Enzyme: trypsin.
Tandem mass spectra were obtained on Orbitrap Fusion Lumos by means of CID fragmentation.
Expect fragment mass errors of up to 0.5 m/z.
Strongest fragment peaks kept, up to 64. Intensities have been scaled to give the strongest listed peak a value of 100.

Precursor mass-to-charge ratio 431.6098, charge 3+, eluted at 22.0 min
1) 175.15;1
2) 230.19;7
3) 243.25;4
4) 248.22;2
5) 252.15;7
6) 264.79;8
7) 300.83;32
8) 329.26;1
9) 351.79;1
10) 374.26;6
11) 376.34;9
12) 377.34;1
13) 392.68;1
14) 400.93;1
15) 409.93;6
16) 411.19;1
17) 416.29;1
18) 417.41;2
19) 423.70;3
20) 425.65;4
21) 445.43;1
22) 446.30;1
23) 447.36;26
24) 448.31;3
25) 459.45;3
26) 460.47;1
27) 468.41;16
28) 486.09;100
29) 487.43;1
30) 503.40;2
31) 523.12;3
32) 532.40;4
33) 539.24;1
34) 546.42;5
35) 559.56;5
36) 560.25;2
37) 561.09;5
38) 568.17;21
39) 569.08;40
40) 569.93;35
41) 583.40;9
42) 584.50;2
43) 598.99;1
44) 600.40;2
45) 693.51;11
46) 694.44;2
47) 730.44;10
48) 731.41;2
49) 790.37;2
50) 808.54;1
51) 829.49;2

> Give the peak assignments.
* 376.34 = y1
* 447.36 = y2
* 546.42 = y3
* 693.51 = y4
* 243.25 = b2^2+
* 300.83 = b3^2+
* 374.26 = b4^2+
* 423.70 = b5^2+
* 459.45 = b6^2+
* 468.41 = b2-17
* 583.40 = b3-17
* 730.44 = b4-17
* 377.34 = y1 isotope
* 448.31 = y2 isotope
* 584.50 = b3-17 isotope
* 694.44 = y4 isotope
* 731.41 = b4-17 isotope

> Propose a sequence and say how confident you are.
(tmt)-VRDFVAK(tmt)
ID confidence: firm, 99%

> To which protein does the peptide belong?
Sortilin (SORT1, Q99523), residues 89 to 95.

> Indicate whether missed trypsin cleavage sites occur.
Missed sites: 1, after R2.